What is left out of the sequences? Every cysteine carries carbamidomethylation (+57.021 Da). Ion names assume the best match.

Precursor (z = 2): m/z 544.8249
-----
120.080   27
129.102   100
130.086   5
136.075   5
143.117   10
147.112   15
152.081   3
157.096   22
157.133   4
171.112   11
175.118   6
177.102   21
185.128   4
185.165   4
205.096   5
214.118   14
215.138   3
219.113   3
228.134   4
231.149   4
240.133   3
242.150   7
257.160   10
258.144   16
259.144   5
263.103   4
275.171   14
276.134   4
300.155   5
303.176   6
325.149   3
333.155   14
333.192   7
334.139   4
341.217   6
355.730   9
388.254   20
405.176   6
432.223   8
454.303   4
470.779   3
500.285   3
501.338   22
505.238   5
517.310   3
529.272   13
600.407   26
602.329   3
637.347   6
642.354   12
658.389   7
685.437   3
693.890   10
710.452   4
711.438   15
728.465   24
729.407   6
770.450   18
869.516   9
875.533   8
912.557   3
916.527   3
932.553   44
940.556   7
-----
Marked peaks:
m/z 147.11: y1
m/z 275.17: y2
m/z 388.25: y3
m/z 501.34: y4
m/z 600.41: y5
m/z 728.47: y6
m/z 875.53: y7
m/z 932.55: y8
m/z 157.10: b2
m/z 214.12: b3
m/z 130.09: y1-NH3
m/z 257.16: y2-H2O
m/z 258.14: y2-NH3
m/z 711.44: y6-NH3
m/z 129.10: a2
m/z 177.10: int(GF-CO)
m/z 205.10: int(GF)
m/z 228.13: int(QV)
m/z 242.15: int(LQ)
m/z 276.13: int(FQ)
m/z 333.16: int(GFQ)
m/z 341.22: int(QVL)
m/z 432.22: int(VGFQ)
m/z 454.30: int(QVLL)
m/z 120.08: imm(F)
Proposed sequence: GVGFQVLLQK
How sure: confident, 99%
Modified residues: none; Formula: C51H85N13O13; Calculated mass: 1087.6390 Da; Matched intensity: 66%; Bonds covered: 8 of 9; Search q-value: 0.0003; Species: Flavobacterium johnsoniae; Stretches of unproven order: G1-V2

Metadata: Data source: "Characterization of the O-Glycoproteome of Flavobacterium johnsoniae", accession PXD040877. Source organism: Flavobacterium johnsoniae UW101. The sample: strain: UW101; extract: SDS-PAGE gel bands, trypsin digest. Enzyme: trypsin. MS used: Orbitrap Fusion Lumos.